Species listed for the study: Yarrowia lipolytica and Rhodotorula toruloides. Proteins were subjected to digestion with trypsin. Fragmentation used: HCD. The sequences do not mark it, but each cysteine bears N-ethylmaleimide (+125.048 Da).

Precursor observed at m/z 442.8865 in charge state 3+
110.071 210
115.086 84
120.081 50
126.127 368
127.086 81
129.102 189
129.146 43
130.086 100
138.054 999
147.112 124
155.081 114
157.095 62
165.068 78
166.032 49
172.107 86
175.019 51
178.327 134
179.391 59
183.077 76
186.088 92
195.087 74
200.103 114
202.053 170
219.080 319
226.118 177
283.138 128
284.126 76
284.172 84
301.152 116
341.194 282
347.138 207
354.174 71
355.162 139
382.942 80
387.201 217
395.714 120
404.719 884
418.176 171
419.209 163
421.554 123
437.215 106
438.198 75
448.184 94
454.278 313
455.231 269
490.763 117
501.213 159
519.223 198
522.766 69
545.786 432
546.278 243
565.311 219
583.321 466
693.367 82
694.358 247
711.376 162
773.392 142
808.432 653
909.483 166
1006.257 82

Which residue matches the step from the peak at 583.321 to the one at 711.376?
Peak-to-peak difference 128.055; matches glutamine (Q), residue mass 128.059.

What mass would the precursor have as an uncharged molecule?
It comes to 1325.638 Da, via (m/z − 1.00728) × 3.

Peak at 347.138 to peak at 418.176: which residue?
Observed difference: 71.038. Matching residue: alanine (A). Residue mass: 71.037.

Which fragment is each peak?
{"imm. H": 110.071, "y1-H2O": 129.102, "y1-NH3": 130.086, "y1": 147.112, "b2-CH4SO": 155.081, "internal QA-CO": 172.107, "internal GH": 195.087, "internal QA": 200.103, "b2": 219.080, "internal PQ": 226.118, "b3-CH4SO": 283.138, "y2": 284.172, "internal QAT": 301.152, "y3": 341.194, "b3": 347.138, "internal PQE": 355.162, "y7-H2O++": 395.714, "y7++": 404.719, "b4": 418.176, "y11+++": 419.209, "prec-CH4SO+++": 421.554, "prec-NH3+++": 437.215, "internal M[Oxidation]QAT": 448.184, "y4": 454.278, "y9++": 490.763, "b5-H2O": 501.213, "b5": 519.223, "y10-H2O++": 545.786, "y10-NH3++": 546.278, "y5-H2O": 565.311, "y5": 583.321, "y6-H2O": 693.367, "y6-NH3": 694.358, "y6": 711.376, "y7": 808.432, "y8": 909.483}

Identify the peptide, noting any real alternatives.
AM[Oxidation]QATPQELGHK
Conf.: 99%
Alternative assignments: nothing close